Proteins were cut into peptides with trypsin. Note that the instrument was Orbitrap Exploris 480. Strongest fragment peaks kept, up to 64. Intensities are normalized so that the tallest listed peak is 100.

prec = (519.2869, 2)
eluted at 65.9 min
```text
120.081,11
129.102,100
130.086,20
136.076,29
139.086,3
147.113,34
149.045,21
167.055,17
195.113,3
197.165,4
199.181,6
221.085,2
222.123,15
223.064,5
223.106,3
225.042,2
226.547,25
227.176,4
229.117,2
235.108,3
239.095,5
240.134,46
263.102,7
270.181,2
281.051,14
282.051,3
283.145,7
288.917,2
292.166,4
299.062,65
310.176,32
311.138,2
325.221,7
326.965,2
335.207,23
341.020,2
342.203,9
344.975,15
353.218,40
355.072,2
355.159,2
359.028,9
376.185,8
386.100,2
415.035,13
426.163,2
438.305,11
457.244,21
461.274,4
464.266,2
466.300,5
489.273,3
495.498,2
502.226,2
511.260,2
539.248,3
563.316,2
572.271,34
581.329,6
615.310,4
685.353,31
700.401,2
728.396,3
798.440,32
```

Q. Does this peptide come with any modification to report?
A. Yes, the peptide is modified: cyclisation to pyroglutamate on the N-terminus.

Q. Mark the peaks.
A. {"129.102": "y1-H2O", "240.134": "b2", "353.218": "b3", "147.113": "y1", "572.271": "y4", "310.176": "y2", "798.440": "y6", "685.353": "y5", "136.076": "imm Y", "335.207": "b3-H2O", "457.244": "y3", "130.086": "y1-NH3", "222.123": "b2-H2O", "438.305": "a4", "120.081": "imm F", "342.203": "internal LID", "376.185": "internal IDF", "325.221": "a3", "263.102": "internal DF", "283.145": "internal FY-CO", "199.181": "internal LI-CO", "581.329": "b5", "466.300": "b4", "292.166": "y2-H2O", "227.176": "internal LI", "235.108": "internal DF-CO", "539.248": "internal IDFY", "728.396": "b6", "223.106": "b2-NH3", "489.273": "internal LIDF", "426.163": "internal DFY", "700.401": "a6", "563.316": "b5-H2O", "311.138": "internal FY", "229.117": "internal ID"}

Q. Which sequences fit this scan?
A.
1) [Gln->pyro-Glu]-QKLIDFYK, very high

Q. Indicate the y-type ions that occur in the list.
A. y1, y2, y3, y4, y5 and y6.